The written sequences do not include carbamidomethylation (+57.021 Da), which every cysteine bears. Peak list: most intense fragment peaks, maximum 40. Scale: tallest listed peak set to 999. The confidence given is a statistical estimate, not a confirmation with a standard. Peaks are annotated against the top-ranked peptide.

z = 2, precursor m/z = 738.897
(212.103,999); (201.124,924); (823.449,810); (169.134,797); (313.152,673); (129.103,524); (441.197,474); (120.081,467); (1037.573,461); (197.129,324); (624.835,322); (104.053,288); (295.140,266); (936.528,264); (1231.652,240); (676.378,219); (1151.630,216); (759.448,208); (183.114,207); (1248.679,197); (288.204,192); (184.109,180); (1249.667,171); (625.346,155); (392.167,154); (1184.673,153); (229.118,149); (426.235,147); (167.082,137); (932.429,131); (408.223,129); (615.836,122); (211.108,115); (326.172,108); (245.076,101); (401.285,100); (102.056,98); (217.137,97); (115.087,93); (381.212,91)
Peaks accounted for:
102.056 a1
104.053 immonium M
120.081 immonium F
169.134 internal-VP-CO
184.109 internal-PN-CO
197.129 internal-VP
201.124 a2
211.108 b2-H2O
212.103 internal-PN
229.118 b2
288.204 y2
295.140 internal-PNT-H2O
313.152 internal-PNT
326.172 b3
401.285 y3
426.235 internal-PNTL
615.836 y10-H2O²⁺
624.835 y10²⁺
676.378 y5
759.448 y6-CH4SO
823.449 y6
936.528 y7
1037.573 y8
1151.630 y9
1184.673 y10-CH4SO
1231.652 y10-NH3
1248.679 y10
Top hit: EVPNTLFQM[Oxidation]LLR
ID confidence: 99%
Matched intensity: 79%
Source protein: Pyruvate carboxylase (pyc, Q9KWU4)
Protein positions: 604-615
Measured neutral mass: 1475.779 Da
Order not shown by the fragments: E1-V2, Q8-M9, L11-R12

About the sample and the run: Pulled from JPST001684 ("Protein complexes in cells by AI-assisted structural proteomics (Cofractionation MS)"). Organism: Bacillus subtilis subsp. subtilis str. 168. Experimental condition: strain: 168. Peptides were generated by digestion with trypsin. Measured on Q Exactive.